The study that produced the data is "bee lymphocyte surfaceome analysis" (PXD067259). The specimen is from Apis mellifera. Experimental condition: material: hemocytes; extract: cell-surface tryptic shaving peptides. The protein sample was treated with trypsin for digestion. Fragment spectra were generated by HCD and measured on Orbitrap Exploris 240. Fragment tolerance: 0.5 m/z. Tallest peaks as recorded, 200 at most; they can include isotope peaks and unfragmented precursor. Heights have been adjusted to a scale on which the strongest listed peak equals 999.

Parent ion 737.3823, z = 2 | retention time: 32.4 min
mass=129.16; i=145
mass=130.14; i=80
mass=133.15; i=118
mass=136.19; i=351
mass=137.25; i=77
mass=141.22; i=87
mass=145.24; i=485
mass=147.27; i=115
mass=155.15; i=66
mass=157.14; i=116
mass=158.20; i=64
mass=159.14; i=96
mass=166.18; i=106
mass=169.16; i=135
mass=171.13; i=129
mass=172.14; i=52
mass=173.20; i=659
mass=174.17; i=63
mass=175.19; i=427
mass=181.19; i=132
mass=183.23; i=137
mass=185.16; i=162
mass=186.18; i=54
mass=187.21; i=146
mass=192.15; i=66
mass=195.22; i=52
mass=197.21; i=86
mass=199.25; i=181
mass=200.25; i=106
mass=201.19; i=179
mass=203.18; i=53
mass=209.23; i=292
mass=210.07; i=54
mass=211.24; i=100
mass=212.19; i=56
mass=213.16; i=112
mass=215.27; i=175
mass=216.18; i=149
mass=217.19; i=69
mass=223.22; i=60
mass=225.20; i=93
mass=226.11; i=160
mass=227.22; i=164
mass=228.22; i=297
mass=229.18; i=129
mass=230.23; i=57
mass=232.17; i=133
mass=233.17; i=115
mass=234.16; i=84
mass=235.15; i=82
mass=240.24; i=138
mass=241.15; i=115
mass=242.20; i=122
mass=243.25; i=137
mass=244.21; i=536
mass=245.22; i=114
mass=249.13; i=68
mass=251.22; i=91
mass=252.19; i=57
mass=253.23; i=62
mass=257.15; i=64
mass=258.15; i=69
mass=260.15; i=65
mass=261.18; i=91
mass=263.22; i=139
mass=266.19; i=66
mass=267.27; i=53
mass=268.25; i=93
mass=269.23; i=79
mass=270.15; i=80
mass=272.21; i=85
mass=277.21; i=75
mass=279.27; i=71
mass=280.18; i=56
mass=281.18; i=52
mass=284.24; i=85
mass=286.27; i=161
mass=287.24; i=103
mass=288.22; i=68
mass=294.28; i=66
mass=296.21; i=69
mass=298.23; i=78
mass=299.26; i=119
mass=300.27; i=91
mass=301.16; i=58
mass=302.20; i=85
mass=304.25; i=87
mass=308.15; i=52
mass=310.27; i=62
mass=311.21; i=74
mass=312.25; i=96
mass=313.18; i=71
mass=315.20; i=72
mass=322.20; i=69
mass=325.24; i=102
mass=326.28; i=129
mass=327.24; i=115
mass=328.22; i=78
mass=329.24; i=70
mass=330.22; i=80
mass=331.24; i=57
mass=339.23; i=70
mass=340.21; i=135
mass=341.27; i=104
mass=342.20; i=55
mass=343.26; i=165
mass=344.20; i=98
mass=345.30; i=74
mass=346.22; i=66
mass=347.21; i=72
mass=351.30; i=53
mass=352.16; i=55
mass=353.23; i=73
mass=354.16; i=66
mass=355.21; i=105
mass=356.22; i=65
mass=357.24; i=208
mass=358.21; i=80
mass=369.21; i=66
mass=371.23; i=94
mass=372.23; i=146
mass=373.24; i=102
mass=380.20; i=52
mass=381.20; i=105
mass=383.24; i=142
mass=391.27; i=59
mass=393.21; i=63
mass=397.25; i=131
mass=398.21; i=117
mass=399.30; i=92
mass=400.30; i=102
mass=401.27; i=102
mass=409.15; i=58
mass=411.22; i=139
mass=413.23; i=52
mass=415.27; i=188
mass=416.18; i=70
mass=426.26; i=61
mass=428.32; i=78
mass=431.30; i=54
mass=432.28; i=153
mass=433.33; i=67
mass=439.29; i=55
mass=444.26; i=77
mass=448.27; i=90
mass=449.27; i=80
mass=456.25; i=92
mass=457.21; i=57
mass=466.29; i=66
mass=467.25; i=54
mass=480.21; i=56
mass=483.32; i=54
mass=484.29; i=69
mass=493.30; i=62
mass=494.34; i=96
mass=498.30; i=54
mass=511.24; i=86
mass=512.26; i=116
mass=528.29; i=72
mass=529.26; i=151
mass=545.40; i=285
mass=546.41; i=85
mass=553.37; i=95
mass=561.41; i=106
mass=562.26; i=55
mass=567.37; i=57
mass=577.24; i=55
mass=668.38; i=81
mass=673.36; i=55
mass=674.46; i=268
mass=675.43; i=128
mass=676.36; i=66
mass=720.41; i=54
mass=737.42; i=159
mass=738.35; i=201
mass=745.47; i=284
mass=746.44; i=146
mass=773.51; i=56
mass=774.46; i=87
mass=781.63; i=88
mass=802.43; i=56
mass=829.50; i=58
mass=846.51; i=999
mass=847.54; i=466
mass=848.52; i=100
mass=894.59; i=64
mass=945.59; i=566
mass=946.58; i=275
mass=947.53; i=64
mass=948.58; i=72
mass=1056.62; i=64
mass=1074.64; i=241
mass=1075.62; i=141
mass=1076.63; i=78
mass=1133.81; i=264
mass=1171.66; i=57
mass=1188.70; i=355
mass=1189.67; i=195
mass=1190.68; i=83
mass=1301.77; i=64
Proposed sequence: TALNEVTAELQER (prob. 0.99)
PTMs: none | Chemical formula: C61H104N18O24 | Monoisotopic mass: 1472.7471 Da | Precursor mass error: +2.0 ppm | Bonds covered: 11 of 12 | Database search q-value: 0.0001 | Species: Apis mellifera | Observed mass: 1472.750 Da | Order taken from the database: T1-A2
Assigned peaks: 846.51 y7; 173.20 b2; 945.59 y8; 145.24 a2; 847.54 y7 13C; 175.19 y1; 1188.70 y10; 545.40 y4; 745.47 y6; 946.58 y8 13C; 674.46 y5; 1074.64 y9; 1189.67 y10 13C; 286.27 b3; 432.28 y3; 529.26 b5; 746.44 y6 13C; 383.24 b4-NH3; 1075.62 y9 13C; 675.43 y5 13C; 512.26 b5-NH3; 400.30 b4; 268.25 b3-H2O; 304.25 y2; 511.24 b5-H2O; 546.41 y4 13C; 155.15 b2-H2O; 1301.77 y11; 1056.62 y9-H2O; 829.50 y7-NH3; 1171.66 y10-NH3